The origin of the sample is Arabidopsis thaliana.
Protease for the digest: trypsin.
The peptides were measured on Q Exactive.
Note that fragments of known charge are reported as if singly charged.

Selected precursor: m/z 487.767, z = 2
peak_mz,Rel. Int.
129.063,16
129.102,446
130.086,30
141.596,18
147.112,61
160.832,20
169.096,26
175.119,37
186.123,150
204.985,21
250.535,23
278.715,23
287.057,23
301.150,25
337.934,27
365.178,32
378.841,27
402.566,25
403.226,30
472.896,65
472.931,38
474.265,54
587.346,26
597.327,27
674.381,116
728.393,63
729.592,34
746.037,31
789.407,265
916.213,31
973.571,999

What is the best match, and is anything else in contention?
GKDSLAAQGK
Match probability: 0.99
Alternative assignments: none

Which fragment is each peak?
ion	m/z
y1	147.112
y4	403.226
y5	474.265
y6	587.346
y7	674.381
y8	789.407
b2	186.123
b3	301.150
y1-H2O	129.102
y1-NH3	130.086
b2-NH3	169.096

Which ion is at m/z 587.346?
Assignment for m/z 587.346: y6, i.e. the last 6 residues (LAAQGK), charge 1+.

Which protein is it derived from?
Large ribosomal subunit protein eL42z/eL42y (RPL36AA, O23290), residues 31 to 40; it is shared, with other genes numbering 3.